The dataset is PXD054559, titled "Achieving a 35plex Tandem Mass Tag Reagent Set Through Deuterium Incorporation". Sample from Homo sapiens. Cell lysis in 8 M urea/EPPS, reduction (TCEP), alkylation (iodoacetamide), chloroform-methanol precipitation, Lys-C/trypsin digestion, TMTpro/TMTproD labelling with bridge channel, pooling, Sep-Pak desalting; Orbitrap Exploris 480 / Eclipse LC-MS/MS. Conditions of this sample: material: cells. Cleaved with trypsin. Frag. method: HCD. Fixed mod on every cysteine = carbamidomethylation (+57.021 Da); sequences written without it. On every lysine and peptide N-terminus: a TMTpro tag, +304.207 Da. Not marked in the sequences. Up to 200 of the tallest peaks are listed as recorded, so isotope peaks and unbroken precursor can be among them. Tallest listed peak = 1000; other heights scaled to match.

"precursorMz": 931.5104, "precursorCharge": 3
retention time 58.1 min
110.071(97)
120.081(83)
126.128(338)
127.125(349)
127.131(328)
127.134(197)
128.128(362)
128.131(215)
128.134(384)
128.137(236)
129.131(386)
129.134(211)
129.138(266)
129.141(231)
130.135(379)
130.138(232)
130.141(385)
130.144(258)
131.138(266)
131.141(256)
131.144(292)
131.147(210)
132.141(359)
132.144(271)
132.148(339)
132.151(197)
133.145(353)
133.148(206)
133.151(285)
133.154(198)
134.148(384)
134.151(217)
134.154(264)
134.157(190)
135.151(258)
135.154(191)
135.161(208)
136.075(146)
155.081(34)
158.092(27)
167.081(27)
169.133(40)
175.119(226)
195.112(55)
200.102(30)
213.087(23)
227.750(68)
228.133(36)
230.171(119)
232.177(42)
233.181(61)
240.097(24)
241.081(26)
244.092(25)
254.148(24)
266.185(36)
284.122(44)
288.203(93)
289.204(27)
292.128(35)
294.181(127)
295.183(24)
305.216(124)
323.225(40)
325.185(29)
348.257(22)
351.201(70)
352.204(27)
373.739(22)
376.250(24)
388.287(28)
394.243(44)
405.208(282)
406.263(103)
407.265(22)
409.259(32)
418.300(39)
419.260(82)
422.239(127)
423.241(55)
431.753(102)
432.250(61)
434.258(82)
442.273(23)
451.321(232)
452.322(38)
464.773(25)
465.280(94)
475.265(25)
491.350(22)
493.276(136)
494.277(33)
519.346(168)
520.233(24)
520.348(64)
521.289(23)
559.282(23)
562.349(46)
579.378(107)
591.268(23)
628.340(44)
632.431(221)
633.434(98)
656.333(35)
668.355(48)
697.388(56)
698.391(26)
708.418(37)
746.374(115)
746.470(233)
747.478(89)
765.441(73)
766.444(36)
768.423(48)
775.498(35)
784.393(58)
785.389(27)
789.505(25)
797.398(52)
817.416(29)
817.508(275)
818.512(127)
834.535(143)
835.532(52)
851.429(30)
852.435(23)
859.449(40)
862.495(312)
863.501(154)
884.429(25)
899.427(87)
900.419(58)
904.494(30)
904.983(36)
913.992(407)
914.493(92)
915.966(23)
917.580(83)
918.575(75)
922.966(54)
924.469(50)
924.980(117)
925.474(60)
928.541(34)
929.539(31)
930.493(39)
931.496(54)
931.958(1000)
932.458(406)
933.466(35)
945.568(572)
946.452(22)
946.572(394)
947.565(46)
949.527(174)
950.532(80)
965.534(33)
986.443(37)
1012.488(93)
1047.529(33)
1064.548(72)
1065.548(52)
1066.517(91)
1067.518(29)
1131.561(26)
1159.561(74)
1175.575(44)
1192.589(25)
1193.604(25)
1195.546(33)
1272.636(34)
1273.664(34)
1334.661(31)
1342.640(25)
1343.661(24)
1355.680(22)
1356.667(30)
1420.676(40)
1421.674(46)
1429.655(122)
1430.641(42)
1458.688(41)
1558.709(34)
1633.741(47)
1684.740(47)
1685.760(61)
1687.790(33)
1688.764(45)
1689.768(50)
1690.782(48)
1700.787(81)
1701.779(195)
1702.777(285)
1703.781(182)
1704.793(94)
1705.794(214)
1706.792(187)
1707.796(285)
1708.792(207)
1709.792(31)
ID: TLLNAQPPVGAAYQDSPGEQK
Estimated probability: 99%
Modified residues: only the fixed ones
Elemental formula: C111[13C]14H200N28[15N]4O39
Matched intensity: 63%
Protein's organism: Homo sapiens
Precursor neutral mass: 2791.509 Da
Assigned peaks: 126.128 [tag reporter]; 127.125 [tag reporter]; 127.131 [tag reporter]; 127.134 [tag reporter]; 128.128 [tag reporter]; 128.131 [tag reporter]; 128.134 [tag reporter]; 128.137 [tag reporter]; 129.131 [tag reporter]; 129.134 [tag reporter]; 129.138 [tag reporter]; 129.141 [tag reporter]; 130.135 [tag reporter]; 130.138 [tag reporter]; 130.141 [tag reporter]; 130.144 [tag reporter]; 131.138 [tag reporter]; 131.141 [tag reporter]; 131.144 [tag reporter]; 131.147 [tag reporter]; 132.141 [tag reporter]; 132.144 [tag reporter]; 132.148 [tag reporter]; 132.151 [tag reporter]; 133.145 [tag reporter]; 133.148 [tag reporter]; 133.151 [tag reporter]; 133.154 [tag reporter]; 134.148 [tag reporter]; 134.151 [tag reporter]; 134.154 [tag reporter]; 134.157 [tag reporter]; 135.151 [tag reporter]; 135.154 [tag reporter]; 135.161 [tag reporter]; 136.075 [immonium Y]; 200.102 [GAA internal]; 228.133 [VGA internal]; 254.148 [PVG internal]; 284.122 [PGE internal]; 294.181 [PPV internal]; 295.183 [PPV internal M+1]; 305.216 [whole tag]; 325.185 [PVGA internal]; 351.201 [PPVG internal]; 352.204 [PPVG internal M+1]; 406.263 [b1]; 407.265 [b1 M+1]; 422.239 [QPPV internal]; 423.241 [QPPV internal M+1]; 431.753 [y5^2+]; 432.250 [y5^2+ M+1]; 451.321 [y1]; 452.322 [y1 M+1]; 475.265 [y6^2+]; 491.350 [a2]; 493.276 [PPVGAA internal]; 494.277 [PPVGAA internal M+1]; 519.346 [b2]; 520.348 [b2 M+1]; 562.349 [y2-NH3]; 579.378 [y2]; 632.431 [b3]; 633.434 [b3 M+1]; 708.418 [y3]; 746.470 [b4]; 747.478 [b4 M+1]; 765.441 [y4]; 766.444 [y4 M+1]; 817.508 [b5]; 818.512 [b5 M+1]; 862.495 [y5]; 863.501 [y5 M+1]; 915.966 [y15-NH3^2+]; 924.469 [y15^2+]; 928.541 [b6-NH3]; 929.539 [b6-NH3 M+1]; 945.568 [b6]; 946.572 [b6 M+1]; 949.527 [y6]; 950.532 [y6 M+1]; 1047.529 [y7-NH3]; 1064.548 [y7]; 1065.548 [y7 M+1]; 1175.575 [y8-NH3]; 1355.680 [y9]
Apparently also in the isolation window: ESFESQFLADTER [z=2] - 175.119 [y1]; 405.208 [y3]; 520.233 [y4]; 521.289 [b2]; 591.268 [y5]; 668.355 [b3]; 797.398 [b4]; 851.429 [y7]; 884.429 [b5]; 1012.488 [b6]; 1066.517 [y9]; 1159.561 [b7]; 1272.636 [b8]; 1429.655 [y12]